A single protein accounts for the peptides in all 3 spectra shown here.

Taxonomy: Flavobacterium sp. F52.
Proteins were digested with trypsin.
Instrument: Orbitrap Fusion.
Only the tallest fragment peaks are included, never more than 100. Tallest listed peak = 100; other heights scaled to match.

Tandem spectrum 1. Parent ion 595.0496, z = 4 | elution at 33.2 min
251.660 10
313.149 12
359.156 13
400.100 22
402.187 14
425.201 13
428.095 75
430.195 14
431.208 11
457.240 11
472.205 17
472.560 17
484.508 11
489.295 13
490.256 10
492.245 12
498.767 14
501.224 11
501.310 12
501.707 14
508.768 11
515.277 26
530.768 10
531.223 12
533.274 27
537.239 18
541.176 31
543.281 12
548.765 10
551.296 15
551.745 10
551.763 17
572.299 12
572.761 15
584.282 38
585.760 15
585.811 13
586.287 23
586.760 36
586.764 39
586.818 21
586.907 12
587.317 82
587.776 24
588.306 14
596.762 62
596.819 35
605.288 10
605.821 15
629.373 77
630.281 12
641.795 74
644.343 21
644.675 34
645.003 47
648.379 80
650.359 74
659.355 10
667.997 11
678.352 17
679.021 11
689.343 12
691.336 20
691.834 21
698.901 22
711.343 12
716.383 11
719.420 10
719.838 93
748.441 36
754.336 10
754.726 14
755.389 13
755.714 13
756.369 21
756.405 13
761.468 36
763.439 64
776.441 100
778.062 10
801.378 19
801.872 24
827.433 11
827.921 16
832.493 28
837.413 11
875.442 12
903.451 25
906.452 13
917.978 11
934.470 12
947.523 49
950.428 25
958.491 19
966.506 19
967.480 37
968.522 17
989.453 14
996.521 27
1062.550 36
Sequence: LYRPVFYGVDAETGRLDYDK
Estimated confidence: confident
Ion assignments: b6 (776.441); y13(2+) (719.838); b5 (629.373); y11(2+) (641.795); y10(2+) (584.282); y8 (967.480); b8 (996.521); y14(2+)+i (801.872); b13(2+) (756.369); y12(2+)+i (691.834); y12(2+) (691.336); y14(2+) (801.378); b10(2+) (605.821); b8(2+) (498.767); y3 (425.201); b8-NH3(2+) (490.256); y9(2+) (548.765)
Probably co-isolated: KDDAIFNVLR (2+), giving b3 (359.156); y4 (501.310); y5 (648.379); y6 (761.468); b8 (903.451); y8 (947.523); y9 (1062.550)

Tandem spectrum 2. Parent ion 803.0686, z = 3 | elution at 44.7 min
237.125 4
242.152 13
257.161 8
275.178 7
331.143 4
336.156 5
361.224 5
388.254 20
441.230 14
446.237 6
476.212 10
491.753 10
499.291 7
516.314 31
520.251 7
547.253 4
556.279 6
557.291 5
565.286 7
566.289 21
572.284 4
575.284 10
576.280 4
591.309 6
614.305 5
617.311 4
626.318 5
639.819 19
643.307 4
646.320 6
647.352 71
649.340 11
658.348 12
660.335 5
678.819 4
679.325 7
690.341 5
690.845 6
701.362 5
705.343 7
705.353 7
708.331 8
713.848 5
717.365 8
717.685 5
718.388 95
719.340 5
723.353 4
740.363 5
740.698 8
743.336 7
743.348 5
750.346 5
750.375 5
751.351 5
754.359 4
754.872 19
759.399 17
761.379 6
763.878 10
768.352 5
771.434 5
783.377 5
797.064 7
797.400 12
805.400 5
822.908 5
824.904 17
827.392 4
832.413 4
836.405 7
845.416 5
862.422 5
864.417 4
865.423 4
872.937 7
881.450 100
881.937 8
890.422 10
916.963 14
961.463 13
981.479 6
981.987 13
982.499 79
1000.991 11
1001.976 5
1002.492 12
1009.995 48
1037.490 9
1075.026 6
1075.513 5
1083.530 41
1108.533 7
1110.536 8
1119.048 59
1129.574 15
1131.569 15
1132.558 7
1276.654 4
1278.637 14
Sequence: AVAFGEALKDEFFTYAMQLQK
Estimated confidence: confident
Ion assignments: y7 (881.450); y6 (718.388); y8 (982.499); y5 (647.352); y19(2+) (1119.048); y17(2+) (1009.995); y18(2+) (1083.530); y4 (516.314); b11(2+) (566.289); y3 (388.254); b12(2+) (639.819); b14-H2O(2+) (754.872); y13(2+) (824.904); b8 (759.399); b11 (1131.569); y9 (1129.574); y15(2+) (916.963); b12 (1278.637); y7(2+) (441.230); b3 (242.152); y16(2+)+i (981.987); p-NH3(3+) (797.400); y17-H2O(2+) (1000.991); b6 (575.284); y8(2+) (491.753); b14(2+) (763.878); y2-H2O (257.161); y19-NH3(2+) (1110.536); y4-NH3 (499.291); b15-H2O(2+) (836.405); p-H2O(3+) (797.064); y14-NH3(2+) (872.937); y9(2+) (565.286); y9-H2O(2+) (556.279); y16(2+) (981.479); y18-NH3(2+) (1075.026); b5 (446.237); b7 (646.320); internal TYA (336.156); b18-NH3(2+) (1001.976); b11-H2O(2+) (557.291); b15(2+) (845.416); y6-NH3 (701.362); y7-NH3+i (865.423); y7-NH3 (864.417); y10 (1276.654); internal AMQ (331.143)

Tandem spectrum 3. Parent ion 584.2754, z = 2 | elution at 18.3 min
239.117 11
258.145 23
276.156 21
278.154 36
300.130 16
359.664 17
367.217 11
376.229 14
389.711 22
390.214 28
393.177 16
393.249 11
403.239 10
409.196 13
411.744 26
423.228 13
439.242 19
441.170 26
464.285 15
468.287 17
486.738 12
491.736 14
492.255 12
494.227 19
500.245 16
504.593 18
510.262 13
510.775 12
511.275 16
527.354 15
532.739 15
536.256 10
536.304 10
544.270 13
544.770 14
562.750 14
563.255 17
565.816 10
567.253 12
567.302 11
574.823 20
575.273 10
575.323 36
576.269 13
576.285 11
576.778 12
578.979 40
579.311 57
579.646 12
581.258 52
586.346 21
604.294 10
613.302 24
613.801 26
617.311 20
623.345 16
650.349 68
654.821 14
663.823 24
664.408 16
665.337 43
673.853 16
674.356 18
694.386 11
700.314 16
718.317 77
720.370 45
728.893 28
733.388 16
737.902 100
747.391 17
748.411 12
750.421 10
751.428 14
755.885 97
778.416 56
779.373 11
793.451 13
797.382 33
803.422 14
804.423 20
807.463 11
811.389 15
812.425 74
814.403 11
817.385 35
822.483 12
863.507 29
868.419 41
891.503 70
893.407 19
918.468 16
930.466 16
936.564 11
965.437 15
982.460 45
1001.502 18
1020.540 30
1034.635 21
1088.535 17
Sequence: NANAM(ox)ADAFVK
Estimated confidence: confident
Ion assignments: y6 (650.349); y5 (579.311); y9 (982.460); y8 (868.419); y7 (797.382); y8-CH4SO (804.423); y7-CH4SO (733.388); b3 (300.130); y9-CH4SO (918.468); y4 (464.285); y9-NH3 (965.437); y9(2+) (491.736); y7-H2O (779.373); y3 (393.249); p-H2O(2+) (575.273)

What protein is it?
Serine hydroxymethyltransferase (glyA, A0A444W036, Flavobacterium anhuiense).

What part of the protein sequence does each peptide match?
LYRPVFYGVDAETGRLDYDK (131-150), AVAFGEALKDEFFTYAMQLQK (279-299), NANAMADAFVK (300-310).

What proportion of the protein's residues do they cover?
covered=52; length=424 residues; coverage=12%